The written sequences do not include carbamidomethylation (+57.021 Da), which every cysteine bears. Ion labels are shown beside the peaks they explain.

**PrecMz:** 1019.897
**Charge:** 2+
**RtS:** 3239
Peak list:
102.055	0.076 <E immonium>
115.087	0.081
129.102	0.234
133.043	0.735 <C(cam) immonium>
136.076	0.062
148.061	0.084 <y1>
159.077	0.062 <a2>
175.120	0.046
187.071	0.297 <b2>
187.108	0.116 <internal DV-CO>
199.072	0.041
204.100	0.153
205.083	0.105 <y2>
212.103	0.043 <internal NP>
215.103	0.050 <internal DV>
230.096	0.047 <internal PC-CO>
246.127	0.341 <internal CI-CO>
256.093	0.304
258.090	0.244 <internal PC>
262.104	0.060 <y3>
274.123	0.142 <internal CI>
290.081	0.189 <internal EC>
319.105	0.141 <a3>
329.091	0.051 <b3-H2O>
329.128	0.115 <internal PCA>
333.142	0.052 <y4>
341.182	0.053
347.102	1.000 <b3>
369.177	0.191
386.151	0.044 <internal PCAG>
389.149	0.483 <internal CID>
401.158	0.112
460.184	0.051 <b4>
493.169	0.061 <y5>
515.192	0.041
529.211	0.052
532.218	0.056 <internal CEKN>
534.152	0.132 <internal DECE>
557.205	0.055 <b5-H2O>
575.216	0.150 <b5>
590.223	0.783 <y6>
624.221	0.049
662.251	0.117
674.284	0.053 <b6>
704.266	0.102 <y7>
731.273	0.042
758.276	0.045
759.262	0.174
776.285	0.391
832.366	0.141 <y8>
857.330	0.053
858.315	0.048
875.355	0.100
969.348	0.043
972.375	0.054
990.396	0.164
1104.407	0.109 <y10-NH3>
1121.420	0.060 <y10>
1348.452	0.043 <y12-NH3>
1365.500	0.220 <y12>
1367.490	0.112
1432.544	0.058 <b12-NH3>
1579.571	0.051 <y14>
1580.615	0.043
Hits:
  GECIDVDECEKNPCAGGE | confident, 99%
PTMs: only the fixed ones
Monoisotopic mass: 2037.7714 Da
Cleavages seen: 14 of 17
Source protein: Fibrillin-1 (FBN1, P35555)
Residues: 486-503
Measured neutral mass: 2037.779 Da

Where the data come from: Sample organism: Homo sapiens. Conditions of this sample: material: breast tumour tissue (FFPE) spiked with super-SILAC mix. The peptide ions were fragmented by HCD.